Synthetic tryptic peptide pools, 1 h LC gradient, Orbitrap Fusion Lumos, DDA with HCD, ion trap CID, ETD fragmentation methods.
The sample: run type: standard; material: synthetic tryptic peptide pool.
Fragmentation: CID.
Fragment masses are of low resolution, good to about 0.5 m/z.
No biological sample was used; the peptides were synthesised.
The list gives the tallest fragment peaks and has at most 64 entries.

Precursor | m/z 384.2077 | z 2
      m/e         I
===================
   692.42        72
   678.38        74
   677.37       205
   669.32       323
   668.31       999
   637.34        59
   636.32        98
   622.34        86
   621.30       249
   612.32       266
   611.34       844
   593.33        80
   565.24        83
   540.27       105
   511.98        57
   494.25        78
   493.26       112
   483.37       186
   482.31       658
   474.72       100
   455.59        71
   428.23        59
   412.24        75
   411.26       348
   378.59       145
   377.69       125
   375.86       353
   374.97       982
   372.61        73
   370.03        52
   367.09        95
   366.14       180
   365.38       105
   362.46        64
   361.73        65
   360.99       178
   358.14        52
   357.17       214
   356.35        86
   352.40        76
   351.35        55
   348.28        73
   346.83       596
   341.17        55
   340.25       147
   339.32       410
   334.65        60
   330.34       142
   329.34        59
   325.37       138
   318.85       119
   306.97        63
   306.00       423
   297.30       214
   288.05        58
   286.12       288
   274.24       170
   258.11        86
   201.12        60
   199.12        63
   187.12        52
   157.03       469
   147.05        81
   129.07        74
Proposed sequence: VGEAAHAL, probability 0.99
Theoretical neutral mass: 766.3974 Da
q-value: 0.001
Measured neutral mass: 766.401 Da
Peptide ends: one end was not made by the enzyme
Order not shown by the fragments: none
Labelled peaks: 129.07 -> a(2)+ | 157.03 -> b(2)+ | 258.11 -> a(3)+ | 286.12 -> b(3)+ | 318.85 -> b(7)++ | 334.65 -> y(7)++ | 340.25 -> y(3)+ | 357.17 -> b(4)+ | 358.14 -> b(4)+ iso1 | 374.97 -> p-H2O++ | 411.26 -> y(4)+ | 412.24 -> y(4)+ iso1 | 428.23 -> b(5)+ | 482.31 -> y(5)+ | 483.37 -> y(5)+ iso1 | 565.24 -> b(6)+ | 593.33 -> y(6)-H2O+ | 611.34 -> y(6)+ | 612.32 -> y(6)+ iso1 | 636.32 -> b(7)+ | 668.31 -> y(7)+ | 669.32 -> y(7)+ iso1